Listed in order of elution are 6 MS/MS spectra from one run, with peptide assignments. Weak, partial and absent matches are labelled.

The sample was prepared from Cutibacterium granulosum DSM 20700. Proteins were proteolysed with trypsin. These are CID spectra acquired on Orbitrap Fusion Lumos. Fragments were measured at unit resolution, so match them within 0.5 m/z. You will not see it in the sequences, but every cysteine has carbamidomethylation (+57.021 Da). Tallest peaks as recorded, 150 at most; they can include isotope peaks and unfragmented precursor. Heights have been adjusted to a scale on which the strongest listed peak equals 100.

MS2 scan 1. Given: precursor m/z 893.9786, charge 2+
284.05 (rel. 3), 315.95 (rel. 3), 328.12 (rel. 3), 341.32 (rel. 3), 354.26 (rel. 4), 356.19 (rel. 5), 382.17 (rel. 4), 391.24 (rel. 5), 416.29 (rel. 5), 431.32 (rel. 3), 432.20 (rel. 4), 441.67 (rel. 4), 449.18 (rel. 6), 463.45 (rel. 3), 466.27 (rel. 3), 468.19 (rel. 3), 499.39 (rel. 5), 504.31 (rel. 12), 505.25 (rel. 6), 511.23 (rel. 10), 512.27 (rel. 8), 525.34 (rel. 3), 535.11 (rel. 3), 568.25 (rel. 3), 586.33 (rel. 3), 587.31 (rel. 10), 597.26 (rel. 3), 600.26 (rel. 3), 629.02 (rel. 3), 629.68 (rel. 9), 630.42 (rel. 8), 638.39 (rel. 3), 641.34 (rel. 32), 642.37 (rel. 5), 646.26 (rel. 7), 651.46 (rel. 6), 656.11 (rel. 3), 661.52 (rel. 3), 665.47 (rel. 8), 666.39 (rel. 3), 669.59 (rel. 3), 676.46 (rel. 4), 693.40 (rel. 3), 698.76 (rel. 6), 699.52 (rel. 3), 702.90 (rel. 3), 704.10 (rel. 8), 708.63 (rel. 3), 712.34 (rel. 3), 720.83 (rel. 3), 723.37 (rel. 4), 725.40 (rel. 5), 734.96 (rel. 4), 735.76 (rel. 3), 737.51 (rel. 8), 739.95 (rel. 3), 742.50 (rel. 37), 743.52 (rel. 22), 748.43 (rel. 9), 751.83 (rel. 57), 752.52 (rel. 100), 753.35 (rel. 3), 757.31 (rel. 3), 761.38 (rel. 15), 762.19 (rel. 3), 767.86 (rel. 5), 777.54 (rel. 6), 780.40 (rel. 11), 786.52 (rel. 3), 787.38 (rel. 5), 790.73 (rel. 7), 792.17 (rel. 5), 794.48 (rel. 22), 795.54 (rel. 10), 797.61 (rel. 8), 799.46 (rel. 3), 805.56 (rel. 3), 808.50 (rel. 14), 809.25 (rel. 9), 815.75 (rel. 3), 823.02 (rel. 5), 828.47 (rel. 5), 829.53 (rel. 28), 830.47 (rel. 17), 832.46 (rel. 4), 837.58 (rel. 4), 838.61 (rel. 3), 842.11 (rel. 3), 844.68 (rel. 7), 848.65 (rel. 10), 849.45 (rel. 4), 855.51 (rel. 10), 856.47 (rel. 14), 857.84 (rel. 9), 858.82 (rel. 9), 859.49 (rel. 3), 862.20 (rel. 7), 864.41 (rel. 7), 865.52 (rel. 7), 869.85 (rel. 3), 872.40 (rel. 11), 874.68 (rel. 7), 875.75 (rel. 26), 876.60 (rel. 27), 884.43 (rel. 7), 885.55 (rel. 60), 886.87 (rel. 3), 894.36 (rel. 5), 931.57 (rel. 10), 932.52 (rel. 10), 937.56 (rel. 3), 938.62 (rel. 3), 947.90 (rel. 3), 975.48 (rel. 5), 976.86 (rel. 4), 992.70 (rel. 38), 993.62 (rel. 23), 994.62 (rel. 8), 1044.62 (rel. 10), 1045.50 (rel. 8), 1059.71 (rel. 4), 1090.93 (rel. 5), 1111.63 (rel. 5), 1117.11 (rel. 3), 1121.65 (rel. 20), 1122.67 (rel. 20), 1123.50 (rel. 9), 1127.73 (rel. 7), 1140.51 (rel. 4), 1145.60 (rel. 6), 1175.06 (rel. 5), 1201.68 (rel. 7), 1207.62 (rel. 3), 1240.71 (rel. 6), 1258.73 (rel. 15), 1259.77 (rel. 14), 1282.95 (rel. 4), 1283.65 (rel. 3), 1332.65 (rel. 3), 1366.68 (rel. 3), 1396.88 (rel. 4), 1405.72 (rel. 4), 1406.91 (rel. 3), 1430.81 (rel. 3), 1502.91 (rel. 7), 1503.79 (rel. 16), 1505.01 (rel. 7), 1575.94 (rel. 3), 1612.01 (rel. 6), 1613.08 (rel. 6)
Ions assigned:
y3+ 391.24
y4+ 504.31
y5+ 641.34
y6+ 742.50
y7+ 855.51
y8+ 992.70
y9+ 1121.65
y10+ 1258.73
y11+ 1405.72
y12+ 1502.91
y12++ 751.83
y13++ 808.50
b6+ 665.47
b7+ 794.48
b8+ 931.57
b9+ 1044.62
b10+ 1145.60
b14+ 1612.01
y6-NH3+ 725.40
y7-H2O+ 837.58
y10-H2O+ 1240.71
b10-H2O+ 1127.73
y5+ isotope 642.37
b6+ isotope 666.39
y6+ isotope 743.52
b7+ isotope 795.54
y8+ isotope 993.62
y10+ isotope 1259.77
y11+ isotope 1406.91
b14+ isotope 1613.08
Suggested sequence: AVLPFHEHLTHLSER isolated at M+1
Est. probability: 0.99
Not ruled out: nothing close
PTMs: none; Elemental formula: C81H124N24O22

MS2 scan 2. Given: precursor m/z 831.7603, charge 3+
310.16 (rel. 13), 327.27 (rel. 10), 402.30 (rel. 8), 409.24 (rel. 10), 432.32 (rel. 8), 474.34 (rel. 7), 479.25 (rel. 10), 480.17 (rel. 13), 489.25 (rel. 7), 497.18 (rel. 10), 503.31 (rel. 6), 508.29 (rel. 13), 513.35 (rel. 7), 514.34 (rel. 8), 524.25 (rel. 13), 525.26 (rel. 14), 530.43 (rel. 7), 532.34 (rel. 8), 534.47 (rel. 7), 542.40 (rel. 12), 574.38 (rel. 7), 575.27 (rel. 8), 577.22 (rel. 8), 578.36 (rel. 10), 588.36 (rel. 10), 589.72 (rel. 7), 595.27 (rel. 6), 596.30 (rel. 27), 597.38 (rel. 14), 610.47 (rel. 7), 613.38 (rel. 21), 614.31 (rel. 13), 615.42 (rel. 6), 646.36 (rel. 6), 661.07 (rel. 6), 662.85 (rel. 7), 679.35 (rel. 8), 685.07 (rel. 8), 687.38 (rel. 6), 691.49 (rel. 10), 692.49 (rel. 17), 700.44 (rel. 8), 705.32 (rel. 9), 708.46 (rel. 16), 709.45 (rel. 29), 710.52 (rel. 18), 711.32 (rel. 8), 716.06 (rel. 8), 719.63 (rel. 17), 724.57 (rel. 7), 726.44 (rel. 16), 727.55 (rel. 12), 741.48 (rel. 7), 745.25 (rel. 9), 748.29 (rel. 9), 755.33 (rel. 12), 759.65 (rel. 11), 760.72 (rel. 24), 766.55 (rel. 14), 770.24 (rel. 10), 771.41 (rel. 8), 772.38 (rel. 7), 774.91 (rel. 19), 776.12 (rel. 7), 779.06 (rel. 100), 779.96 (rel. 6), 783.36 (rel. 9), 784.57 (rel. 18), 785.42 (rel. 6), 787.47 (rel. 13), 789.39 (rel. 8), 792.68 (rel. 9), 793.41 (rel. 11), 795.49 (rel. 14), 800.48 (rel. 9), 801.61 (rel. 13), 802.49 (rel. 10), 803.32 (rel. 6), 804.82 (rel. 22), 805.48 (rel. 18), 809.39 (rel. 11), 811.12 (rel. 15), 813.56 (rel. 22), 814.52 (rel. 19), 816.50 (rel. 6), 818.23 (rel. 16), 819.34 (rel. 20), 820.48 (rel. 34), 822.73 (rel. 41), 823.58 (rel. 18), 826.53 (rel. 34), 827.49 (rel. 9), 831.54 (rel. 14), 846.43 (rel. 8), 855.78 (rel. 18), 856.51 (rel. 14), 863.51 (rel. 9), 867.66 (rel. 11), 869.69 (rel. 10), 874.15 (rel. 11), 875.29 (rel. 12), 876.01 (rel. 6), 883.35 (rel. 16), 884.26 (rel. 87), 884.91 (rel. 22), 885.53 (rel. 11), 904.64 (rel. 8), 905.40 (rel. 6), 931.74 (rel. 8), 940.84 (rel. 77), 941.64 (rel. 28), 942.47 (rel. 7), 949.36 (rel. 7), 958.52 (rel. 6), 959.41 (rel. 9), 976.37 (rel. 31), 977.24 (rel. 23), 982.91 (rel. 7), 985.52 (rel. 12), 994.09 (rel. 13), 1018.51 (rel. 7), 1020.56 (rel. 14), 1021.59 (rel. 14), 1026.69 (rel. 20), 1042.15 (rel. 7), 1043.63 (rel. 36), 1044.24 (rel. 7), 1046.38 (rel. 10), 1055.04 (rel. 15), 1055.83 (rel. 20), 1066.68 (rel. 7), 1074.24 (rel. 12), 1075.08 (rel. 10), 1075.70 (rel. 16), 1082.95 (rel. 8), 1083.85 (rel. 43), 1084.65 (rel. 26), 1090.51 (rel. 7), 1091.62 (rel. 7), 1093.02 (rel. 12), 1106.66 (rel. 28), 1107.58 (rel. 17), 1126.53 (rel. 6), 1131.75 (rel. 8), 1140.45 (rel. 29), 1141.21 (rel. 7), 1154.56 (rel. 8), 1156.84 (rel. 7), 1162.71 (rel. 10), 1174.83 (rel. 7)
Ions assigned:
y4+ 534.47
y10+ 1126.53
y16++ 855.78
y17++ 884.26
y18++ 940.84
y19++ 976.37
y20++ 1026.69
y22++ 1083.85
y23++ 1140.45
b3+ 327.27
b6+ 542.40
b7+ 613.38
b8+ 726.44
Suggested sequence: VNLGGTAIGTGINTPEGYAATACRK isolated at M+1
Est. probability: 0.80
Not ruled out: VN[Deamidated]LGGTAIGTGINTPEGYAATACRK [0.05]
The extra dalton could be deamidation or an isotope peak.
Species: Cutibacterium granulosum

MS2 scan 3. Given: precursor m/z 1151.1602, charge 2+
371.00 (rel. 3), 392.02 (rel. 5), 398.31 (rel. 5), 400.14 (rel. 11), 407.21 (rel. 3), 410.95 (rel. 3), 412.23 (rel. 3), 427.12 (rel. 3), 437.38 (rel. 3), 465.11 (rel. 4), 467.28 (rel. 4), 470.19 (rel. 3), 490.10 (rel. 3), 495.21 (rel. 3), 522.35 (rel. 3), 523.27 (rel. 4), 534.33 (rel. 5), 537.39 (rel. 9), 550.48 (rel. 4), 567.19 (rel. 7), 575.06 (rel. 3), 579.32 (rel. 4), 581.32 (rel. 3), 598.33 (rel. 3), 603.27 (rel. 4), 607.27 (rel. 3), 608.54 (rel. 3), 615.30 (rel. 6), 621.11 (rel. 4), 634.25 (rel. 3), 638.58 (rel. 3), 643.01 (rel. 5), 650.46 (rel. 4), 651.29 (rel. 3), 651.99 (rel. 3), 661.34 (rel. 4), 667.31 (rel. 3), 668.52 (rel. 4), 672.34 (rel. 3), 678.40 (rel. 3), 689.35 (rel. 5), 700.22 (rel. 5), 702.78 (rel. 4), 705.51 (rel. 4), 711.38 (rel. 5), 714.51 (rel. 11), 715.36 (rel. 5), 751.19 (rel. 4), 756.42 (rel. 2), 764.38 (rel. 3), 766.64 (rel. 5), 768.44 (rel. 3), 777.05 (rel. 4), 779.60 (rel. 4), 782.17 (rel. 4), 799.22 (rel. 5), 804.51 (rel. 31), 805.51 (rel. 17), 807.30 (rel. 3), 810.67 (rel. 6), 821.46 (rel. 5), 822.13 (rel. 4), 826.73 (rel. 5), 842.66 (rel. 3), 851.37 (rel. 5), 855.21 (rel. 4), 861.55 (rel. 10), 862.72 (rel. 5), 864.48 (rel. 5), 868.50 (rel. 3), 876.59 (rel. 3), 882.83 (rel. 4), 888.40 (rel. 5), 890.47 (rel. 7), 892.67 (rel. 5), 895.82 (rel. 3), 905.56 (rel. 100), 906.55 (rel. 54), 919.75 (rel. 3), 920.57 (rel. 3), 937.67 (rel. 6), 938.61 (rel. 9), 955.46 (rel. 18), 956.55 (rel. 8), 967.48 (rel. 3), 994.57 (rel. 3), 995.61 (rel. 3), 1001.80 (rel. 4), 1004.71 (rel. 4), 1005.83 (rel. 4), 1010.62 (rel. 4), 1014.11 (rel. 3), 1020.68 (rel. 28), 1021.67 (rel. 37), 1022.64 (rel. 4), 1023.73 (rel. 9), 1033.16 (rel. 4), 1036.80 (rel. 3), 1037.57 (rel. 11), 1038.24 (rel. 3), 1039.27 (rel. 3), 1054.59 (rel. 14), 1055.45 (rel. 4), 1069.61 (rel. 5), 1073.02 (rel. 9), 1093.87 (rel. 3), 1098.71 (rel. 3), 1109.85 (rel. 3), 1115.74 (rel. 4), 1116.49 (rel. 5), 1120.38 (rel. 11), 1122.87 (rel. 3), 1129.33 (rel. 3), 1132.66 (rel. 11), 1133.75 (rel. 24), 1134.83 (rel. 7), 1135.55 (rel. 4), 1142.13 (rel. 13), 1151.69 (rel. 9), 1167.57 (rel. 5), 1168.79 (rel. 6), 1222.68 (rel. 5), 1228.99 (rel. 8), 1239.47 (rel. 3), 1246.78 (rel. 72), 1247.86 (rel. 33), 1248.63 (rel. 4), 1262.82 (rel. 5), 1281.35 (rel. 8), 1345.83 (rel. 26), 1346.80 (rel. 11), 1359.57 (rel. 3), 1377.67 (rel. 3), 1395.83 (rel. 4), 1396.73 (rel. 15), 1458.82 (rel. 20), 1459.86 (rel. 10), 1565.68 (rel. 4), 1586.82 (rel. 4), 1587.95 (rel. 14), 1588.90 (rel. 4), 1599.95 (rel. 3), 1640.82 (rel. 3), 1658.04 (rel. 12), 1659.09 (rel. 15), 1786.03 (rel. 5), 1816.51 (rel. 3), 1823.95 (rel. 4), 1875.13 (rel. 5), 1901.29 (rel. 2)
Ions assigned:
y3+ 400.14
y4+ 537.39
y5+ 650.46
y7+ 804.51
y8+ 905.56
y9+ 1020.68
y10+ 1133.75
y11+ 1246.78
y12+ 1345.83
y13+ 1458.82
y15+ 1658.04
y16+ 1786.03
y20++ 1073.02
b8+ 714.51
b10+ 955.46
b11+ 1054.59
b12+ 1167.57
b14+ 1395.83
b10-H2O+ 937.67
b10-NH3+ 938.61
b11-NH3+ 1037.57
b13-H2O+ 1262.82
b8+ isotope 715.36
y7+ isotope 805.51
y8+ isotope 906.55
b10+ isotope 956.55
b11+ isotope 1055.45
y10+ isotope 1134.83
y11+ isotope 1247.86
y12+ isotope 1346.80
y13+ isotope 1459.86
Suggested sequence: GVVSTAQAQLVLIDTPGLHKPR isolated at M+1
Est. probability: 0.98
Not ruled out: nothing close
PTMs: none; Elemental formula: C102H174N30O30; Species: Cutibacterium granulosum

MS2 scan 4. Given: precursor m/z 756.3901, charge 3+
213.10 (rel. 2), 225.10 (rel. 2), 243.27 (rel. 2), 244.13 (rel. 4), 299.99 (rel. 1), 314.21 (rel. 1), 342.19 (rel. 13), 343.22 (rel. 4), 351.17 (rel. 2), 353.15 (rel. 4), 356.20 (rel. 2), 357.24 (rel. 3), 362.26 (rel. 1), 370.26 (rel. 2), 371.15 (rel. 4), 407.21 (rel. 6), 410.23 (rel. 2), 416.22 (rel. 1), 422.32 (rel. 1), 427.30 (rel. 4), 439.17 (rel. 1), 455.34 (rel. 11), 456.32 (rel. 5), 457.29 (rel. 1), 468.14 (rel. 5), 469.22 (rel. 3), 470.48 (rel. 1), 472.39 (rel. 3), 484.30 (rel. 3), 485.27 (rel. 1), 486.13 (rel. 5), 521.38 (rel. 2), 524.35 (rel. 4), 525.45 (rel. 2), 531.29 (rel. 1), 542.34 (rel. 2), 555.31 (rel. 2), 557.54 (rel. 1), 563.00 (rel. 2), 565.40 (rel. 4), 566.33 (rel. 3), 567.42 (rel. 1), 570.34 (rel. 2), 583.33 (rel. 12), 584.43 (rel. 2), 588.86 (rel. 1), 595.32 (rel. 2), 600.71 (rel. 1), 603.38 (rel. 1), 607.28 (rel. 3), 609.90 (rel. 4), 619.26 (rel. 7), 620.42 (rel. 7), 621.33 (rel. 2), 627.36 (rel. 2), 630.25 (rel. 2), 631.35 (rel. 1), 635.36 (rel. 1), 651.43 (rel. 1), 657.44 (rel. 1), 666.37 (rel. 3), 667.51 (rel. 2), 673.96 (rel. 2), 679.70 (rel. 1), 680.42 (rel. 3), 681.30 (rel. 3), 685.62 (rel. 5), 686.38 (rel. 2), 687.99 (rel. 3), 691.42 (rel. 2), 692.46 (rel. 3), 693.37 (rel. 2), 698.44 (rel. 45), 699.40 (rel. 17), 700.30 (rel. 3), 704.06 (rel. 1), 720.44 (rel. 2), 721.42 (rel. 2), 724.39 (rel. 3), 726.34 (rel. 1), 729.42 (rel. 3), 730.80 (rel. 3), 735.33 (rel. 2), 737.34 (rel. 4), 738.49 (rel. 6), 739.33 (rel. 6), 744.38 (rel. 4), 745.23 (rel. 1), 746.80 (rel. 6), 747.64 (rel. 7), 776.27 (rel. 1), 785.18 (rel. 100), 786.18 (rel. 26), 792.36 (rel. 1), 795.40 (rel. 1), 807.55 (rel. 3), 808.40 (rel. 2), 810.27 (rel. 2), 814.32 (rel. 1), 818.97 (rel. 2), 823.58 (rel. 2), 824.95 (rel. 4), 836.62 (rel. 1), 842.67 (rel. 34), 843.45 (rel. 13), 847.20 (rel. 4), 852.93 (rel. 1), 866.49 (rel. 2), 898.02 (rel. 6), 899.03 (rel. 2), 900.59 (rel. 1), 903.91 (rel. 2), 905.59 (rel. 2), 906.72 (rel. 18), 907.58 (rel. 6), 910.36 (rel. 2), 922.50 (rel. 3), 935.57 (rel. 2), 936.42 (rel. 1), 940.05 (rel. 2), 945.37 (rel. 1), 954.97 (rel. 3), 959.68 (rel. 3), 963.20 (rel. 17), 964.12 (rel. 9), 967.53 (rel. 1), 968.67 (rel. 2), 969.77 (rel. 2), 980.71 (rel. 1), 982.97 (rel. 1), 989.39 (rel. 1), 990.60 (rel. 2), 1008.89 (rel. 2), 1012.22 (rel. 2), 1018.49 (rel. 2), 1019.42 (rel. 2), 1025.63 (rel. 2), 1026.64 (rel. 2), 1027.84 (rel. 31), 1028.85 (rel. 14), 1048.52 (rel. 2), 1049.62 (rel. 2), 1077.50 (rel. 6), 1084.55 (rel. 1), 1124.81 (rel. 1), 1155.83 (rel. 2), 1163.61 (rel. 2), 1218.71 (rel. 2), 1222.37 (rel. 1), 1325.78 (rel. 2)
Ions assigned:
y2+ 244.13
y3+ 407.21
y5+ 619.26
y6+ 720.44
y10++ 609.90
y11++ 687.99
y13++ 785.18
y14++ 842.67
y15++ 906.72
y16++ 963.20
y17++ 1027.84
b3+ 342.19
b4+ 455.34
b5+ 583.33
b6+ 698.44
b11++ 666.37
b6-H2O+ 680.42
b6-NH3+ 681.30
a4+ 427.30
b5+ isotope 584.43
b6+ isotope 699.40
Suggested sequence: LVELQDPPRPWQSTPDYPK isolated at M+1
Est. probability: 0.98
Not ruled out: nothing close
PTMs: none; Elemental formula: C104H156N26O31; Species: Cutibacterium granulosum

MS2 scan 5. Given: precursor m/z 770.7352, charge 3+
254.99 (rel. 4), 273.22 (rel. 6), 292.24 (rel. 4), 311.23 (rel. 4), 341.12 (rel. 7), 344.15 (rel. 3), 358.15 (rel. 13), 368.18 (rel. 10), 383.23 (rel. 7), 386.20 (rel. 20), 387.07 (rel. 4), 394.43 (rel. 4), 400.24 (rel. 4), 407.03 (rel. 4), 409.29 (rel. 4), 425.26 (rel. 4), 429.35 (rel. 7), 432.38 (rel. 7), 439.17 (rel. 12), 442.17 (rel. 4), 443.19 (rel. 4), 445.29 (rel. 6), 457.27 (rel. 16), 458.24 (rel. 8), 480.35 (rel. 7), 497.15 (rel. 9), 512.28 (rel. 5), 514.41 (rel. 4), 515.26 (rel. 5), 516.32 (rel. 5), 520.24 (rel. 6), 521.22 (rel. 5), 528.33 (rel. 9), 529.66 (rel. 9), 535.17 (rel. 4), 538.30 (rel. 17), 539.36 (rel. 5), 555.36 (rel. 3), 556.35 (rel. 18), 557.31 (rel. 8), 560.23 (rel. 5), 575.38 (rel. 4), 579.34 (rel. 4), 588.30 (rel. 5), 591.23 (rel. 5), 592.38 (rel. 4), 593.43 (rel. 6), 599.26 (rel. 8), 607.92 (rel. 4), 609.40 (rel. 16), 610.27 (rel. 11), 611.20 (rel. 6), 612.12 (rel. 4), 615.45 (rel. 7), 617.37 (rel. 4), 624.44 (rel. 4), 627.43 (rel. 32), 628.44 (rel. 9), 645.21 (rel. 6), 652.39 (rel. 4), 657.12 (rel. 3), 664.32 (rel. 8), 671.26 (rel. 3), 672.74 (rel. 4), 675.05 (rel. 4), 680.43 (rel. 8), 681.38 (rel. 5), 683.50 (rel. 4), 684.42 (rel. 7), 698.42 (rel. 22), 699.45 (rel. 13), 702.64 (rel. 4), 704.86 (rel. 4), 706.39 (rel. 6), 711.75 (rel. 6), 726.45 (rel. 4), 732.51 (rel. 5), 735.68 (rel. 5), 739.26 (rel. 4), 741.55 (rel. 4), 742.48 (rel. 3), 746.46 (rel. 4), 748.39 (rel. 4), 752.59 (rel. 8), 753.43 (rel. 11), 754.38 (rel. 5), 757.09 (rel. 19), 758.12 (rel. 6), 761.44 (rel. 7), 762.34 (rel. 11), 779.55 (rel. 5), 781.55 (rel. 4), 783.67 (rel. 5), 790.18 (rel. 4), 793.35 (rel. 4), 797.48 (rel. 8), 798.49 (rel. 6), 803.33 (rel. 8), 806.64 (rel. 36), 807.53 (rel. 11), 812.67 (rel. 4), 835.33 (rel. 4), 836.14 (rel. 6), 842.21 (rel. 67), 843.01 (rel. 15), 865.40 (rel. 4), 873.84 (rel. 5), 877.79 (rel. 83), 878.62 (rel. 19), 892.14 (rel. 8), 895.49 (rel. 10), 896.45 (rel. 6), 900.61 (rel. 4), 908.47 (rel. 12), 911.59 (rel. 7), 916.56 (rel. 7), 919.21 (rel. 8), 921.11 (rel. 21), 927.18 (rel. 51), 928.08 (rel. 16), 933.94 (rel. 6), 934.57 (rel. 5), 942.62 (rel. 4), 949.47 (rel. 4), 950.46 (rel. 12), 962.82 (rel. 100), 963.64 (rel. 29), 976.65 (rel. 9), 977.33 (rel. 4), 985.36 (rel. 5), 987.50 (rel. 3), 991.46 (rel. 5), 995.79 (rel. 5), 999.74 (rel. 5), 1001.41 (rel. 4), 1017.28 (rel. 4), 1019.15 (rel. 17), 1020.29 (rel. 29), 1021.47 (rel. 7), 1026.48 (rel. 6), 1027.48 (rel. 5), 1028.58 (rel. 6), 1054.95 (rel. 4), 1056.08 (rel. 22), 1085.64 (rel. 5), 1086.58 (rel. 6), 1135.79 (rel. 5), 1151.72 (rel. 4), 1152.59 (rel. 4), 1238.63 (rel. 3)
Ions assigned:
y12++ 664.32
y14++ 757.09
y15++ 806.64
y16++ 842.21
y17++ 877.79
y18++ 927.18
y19++ 962.82
y20++ 1019.15
b4+ 273.22
b5+ 386.20
b6+ 457.27
b7+ 556.35
b9+ 698.42
b10+ 797.48
b11+ 911.59
b5-H2O+ 368.18
b6-H2O+ 439.17
b8-H2O+ 609.40
b9-H2O+ 680.43
a7+ 528.33
b7-H2O+ or y15+++ 538.30
b15++ or b8+ 627.43
b5+ isotope 387.07
b7+ isotope 557.31
b9+ isotope 699.45
Suggested sequence: GGSAIAVAAVNAIASTAELTNDHR isolated at M+1
Est. probability: 0.85
Not ruled out: nothing close
PTMs: none; Elemental formula: C96H161N31O35; Species: Cutibacterium granulosum

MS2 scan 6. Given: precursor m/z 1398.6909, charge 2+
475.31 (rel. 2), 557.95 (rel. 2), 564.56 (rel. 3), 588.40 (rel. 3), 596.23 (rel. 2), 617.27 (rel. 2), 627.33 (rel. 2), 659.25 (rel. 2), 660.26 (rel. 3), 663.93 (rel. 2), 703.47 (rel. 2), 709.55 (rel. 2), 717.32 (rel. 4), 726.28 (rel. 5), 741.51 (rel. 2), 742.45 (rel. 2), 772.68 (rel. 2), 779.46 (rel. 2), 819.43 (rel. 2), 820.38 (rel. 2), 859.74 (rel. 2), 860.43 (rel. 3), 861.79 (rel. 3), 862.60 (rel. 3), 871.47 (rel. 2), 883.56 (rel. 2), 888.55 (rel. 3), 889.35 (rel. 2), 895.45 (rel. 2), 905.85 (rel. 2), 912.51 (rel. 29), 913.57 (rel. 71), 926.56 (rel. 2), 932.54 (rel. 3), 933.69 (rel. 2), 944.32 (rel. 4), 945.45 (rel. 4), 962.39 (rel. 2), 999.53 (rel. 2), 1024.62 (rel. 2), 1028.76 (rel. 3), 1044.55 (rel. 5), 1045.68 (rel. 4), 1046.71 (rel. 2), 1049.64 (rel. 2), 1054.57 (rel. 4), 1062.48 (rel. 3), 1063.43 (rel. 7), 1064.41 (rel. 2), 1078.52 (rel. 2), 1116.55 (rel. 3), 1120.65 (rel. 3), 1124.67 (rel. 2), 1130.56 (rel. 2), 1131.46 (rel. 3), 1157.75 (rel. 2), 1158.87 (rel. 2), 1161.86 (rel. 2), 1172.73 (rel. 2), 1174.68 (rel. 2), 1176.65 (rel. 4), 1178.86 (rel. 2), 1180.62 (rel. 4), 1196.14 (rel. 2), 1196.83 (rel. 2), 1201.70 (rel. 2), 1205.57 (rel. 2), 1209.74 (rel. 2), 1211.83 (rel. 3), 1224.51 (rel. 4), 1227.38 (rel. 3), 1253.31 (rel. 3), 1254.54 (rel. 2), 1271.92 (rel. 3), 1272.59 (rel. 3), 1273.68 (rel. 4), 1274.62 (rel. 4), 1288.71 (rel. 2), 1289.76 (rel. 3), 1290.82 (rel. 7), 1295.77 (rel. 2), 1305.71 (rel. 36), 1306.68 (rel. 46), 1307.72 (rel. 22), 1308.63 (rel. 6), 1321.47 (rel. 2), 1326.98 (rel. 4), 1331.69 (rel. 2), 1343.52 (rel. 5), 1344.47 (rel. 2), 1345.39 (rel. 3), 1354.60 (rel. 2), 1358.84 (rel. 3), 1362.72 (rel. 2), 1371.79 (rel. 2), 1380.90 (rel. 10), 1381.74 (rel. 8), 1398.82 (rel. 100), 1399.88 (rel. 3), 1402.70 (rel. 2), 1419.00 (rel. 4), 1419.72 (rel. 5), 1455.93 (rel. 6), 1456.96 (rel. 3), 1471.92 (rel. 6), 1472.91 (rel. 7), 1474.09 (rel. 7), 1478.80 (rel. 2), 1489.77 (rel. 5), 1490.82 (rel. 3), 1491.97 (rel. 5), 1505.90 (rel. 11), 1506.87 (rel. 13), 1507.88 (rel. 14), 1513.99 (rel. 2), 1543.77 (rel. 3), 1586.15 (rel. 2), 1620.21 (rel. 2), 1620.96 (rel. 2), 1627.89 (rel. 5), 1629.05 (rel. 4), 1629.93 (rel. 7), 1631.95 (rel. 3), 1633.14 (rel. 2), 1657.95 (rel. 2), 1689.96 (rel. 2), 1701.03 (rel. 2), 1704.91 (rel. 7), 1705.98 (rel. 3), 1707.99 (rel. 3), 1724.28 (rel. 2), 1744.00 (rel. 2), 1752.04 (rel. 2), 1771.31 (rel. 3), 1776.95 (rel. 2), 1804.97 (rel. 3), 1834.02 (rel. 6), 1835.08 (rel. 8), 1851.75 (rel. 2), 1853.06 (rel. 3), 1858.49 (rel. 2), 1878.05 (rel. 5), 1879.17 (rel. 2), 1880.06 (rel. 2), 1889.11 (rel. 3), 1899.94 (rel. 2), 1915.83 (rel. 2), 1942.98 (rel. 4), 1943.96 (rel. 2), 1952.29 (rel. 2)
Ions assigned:
y11+ 1305.71
y13+ 1505.90
b8+ 862.60
b10+ 1062.48
b11+ 1176.65
b12+ 1289.76
b14+ 1489.77
y8-H2O+ 926.56
y11-NH3+ 1288.71
b10-H2O+ 1044.55
b13-H2O+ 1358.84
b14-H2O+ 1471.92
b14-NH3+ 1472.91
b14-NH3+ isotope 1474.09
b14+ isotope 1490.82
y13+ isotope 1506.87
Suggested sequence: FTVGINDDVTNLSLPYTDLDIEDPK isolated at M+2
Est. probability: 0.90
Not ruled out: nothing close
PTMs: none; Elemental formula: C124H192N28O45